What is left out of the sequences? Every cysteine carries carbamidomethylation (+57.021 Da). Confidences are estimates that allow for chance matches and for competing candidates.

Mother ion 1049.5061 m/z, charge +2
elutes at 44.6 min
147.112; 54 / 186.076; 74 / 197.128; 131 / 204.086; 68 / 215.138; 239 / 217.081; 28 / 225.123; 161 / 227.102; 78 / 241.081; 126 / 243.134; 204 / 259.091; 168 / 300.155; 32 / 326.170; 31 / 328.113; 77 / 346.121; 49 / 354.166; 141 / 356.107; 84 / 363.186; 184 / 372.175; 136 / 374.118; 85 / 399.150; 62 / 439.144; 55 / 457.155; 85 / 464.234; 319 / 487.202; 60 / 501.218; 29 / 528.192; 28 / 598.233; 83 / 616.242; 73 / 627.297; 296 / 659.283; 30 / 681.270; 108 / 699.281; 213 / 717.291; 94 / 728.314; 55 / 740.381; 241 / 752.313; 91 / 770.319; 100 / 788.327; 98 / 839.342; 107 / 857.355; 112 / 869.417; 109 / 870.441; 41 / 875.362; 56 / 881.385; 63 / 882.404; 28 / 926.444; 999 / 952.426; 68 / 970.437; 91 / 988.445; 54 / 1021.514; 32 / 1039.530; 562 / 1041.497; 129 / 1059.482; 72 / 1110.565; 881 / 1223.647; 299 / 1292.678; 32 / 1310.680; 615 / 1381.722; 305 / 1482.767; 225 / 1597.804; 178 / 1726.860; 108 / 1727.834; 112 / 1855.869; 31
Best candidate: ELEEDTASLALGELYTSEK
Probability: 99%
Modified residues: none
Formula: C90H144N20O37
Monoisotopic mass: 2097.0001 Da
Explained intensity: 84%
Cleavages seen: 16 of 18
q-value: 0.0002
Order not shown by the fragments: E1-L2, S17-E18
Assignments: [(147.112, "y1"), (215.138, "a2"), (217.081, "int(DT)"), (225.123, "b2-H2O"), (241.081, "int(EE-H2O)"), (243.134, "b2"), (259.091, "int(EE)"), (300.155, "int(LGE)"), (328.113, "int(EDT-H2O)"), (346.121, "int(EDT)"), (354.166, "b3-H2O"), (356.107, "int(EED-H2O)"), (363.186, "y3"), (372.175, "b3"), (374.118, "int(EED)"), (464.234, "y4"), (487.202, "int(LEED)"), (501.218, "b4"), (598.233, "b5-H2O"), (616.242, "b5"), (627.297, "y5"), (699.281, "b6-H2O"), (717.291, "b6"), (740.381, "y6"), (770.319, "b7-H2O"), (788.327, "b7"), (857.355, "b8-H2O"), (869.417, "y7"), (875.362, "b8"), (926.444, "y8"), (970.437, "b9-H2O"), (988.445, "b9"), (1021.514, "y9-H2O"), (1039.530, "y9"), (1059.482, "b10"), (1110.565, "y10"), (1223.647, "y11"), (1292.678, "y12-H2O"), (1310.680, "y12"), (1381.722, "y13"), (1482.767, "y14"), (1597.804, "y15"), (1855.869, "y17")]

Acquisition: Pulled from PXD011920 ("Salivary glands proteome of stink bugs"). Comparative proteomics of salivary glands from two phytophagous stink bugs, the invasive brown marmorated stink bug and the native southern green stink bug, to characterise salivary proteins potentially involved in plant-insect interactions. Salivary glands were dissected from mature females of each species and analysed by LC-MS/MS. Sample conditions: material: salivary glands (mature females); extract: soluble protein, trypsin digest. The protease used was trypsin. Instrument: Q Exactive Plus.